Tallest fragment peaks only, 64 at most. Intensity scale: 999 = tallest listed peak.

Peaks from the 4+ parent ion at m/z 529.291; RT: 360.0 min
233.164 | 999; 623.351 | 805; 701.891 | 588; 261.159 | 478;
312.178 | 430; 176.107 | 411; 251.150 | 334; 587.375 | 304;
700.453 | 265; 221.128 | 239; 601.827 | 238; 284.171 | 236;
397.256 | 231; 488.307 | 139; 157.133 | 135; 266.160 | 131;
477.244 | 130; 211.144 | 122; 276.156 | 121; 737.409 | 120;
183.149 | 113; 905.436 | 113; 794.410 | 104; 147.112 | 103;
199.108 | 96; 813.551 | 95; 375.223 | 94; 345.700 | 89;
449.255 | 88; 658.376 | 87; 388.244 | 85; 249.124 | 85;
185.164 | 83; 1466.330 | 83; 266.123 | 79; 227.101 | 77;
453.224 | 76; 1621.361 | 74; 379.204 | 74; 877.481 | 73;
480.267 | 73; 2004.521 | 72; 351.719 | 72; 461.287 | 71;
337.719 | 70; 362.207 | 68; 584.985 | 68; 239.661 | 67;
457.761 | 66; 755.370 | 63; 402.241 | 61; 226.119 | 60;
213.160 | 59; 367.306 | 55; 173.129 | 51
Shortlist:
* IFTPILHQIEQGNPELHK, probability 99%
Modifications: none | Chemical formula: C97H152N26O27 | Share of listed intensity explained: 61% | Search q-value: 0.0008 | Measured neutral mass: 2113.135 Da | Order not fixed by the main ion series: I1-F2, P4-L6, H7-Q11, G12-N13
Fragment ions: 147.112 y(1), 284.171 y(2), 397.256 y(3), 176.107 y(4)³⁺, 623.351 y(5), 312.178 y(5)²⁺, 794.410 y(7), 477.244 y(12)³⁺, 584.985 y(15)³⁺, 261.159 b(2), 362.207 b(3), 266.160 y(2)-H2O, 905.436 y(8)-NH3, 453.224 y(8)-NH3²⁺, 233.164 a(2), 183.149 int PI-CO, 199.108 int TP, 211.144 int PI, 221.128 int FT-CO, 227.101 int PE, 249.124 int FT, 251.150 int LH, 266.123 int HQ, 461.287 int PILH

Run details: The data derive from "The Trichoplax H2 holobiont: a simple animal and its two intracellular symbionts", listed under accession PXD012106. Biological source: Trichoplax sp. H2. Recorded for this sample: material: whole animals. Digestion: trypsin. Fragment spectra were generated by HCD and measured on Q Exactive.